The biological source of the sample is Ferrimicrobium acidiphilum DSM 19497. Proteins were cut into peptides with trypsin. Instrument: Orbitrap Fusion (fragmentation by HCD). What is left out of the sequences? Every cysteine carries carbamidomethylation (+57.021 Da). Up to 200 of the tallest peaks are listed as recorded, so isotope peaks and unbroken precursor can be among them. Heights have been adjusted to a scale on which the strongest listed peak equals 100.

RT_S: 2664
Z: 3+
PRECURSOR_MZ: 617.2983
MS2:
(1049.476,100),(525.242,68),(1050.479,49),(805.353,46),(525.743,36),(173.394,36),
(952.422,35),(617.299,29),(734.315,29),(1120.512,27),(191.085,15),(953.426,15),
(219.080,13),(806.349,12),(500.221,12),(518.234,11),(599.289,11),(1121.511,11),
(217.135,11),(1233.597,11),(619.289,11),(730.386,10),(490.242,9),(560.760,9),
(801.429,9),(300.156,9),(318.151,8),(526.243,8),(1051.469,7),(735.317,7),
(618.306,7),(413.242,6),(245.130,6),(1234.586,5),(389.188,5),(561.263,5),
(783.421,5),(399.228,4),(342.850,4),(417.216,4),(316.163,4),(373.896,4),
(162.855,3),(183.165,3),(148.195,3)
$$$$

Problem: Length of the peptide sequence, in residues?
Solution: 16 residues.

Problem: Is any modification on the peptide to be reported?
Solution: No, none to report.

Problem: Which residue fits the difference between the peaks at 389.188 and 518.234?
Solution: The gap comes to 129.046. The residue that fits is glutamate (E), residue mass 129.043.

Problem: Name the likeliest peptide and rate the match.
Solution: {"SMVAEVIAPFADEWER": "99%"}

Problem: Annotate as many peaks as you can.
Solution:
- 191.085: a2+
- 217.135: int(PF-CO)
- 219.080: b2+
- 245.130: int(PF)
- 300.156: int(VAE)
- 318.151: b3+
- 389.188: b4+
- 399.228: int(VAEV)
- 413.242: int(AEVI)
- 490.242: y3+
- 500.221: b5-H2O+
- 518.234: b5+
- 525.242: y8++
- 525.743: y8++ M+1
- 526.243: y8++ M+2
- 560.760: y9++
- 561.263: y9++ M+1
- 599.289: b6-H2O+
- 617.299: parent+++
- 619.289: y4+
- 730.386: b7+
- 734.315: y5+
- 735.317: y5+ M+1
- 801.429: b8+
- 805.353: y6+
- 806.349: y6+ M+1
- 952.422: y7+
- 953.426: y7+ M+1
- 1049.476: y8+
- 1050.479: y8+ M+1
- 1120.512: y9+
- 1121.511: y9+ M+1
- 1233.597: y10+

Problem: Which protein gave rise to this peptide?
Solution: Aspartyl/glutamyl-tRNA(Asn/Gln) amidotransferase subunit B (gatB, A0A0D8FYL8), residues 427 to 442.

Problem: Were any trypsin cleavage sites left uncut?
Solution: No missed sites.